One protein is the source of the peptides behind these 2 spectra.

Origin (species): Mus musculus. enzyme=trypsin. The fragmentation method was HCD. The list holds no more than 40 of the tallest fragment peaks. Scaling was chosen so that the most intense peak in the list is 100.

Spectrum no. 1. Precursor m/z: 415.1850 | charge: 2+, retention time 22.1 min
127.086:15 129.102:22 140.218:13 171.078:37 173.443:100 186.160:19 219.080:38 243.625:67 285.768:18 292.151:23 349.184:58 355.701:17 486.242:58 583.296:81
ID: DMPHSSR (98%)
Peak identities: 583.296 -> y5+, 243.625 -> y4++, 486.242 -> y4+, 349.184 -> y3+, 219.080 -> a2+, 292.151 -> y5++

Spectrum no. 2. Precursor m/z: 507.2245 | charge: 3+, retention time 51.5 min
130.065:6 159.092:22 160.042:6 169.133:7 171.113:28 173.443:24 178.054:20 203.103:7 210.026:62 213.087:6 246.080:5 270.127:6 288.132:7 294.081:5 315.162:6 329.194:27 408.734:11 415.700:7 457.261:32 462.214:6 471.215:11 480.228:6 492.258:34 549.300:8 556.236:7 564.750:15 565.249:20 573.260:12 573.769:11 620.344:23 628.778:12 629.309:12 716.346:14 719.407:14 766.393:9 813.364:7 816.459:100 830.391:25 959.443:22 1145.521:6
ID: GSTEWENSHYGPR (99%)
Peak identities: 492.258 -> y4+, 329.194 -> y3+, 830.391 -> y7+, 159.092 -> imm. W, 959.443 -> y8+, 565.249 -> y9-NH3++ isotope, 564.750 -> y9-NH3++, 716.346 -> y6+, 628.778 -> y10-H2O++, 629.309 -> y5+, 573.260 -> y9++, 471.215 -> y8-H2O++, 415.700 -> y7++, 813.364 -> y7-NH3+, 315.162 -> y5++, 1145.521 -> y9+

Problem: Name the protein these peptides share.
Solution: Stabilizer of axonemal microtubules 4 (Saxo4, Q148A4).

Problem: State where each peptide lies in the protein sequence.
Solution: GSTEWENSHYGPR (161-173), DMPHSSR (416-422).

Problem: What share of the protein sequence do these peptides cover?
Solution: Sequence coverage: 20/427 residues, 5%.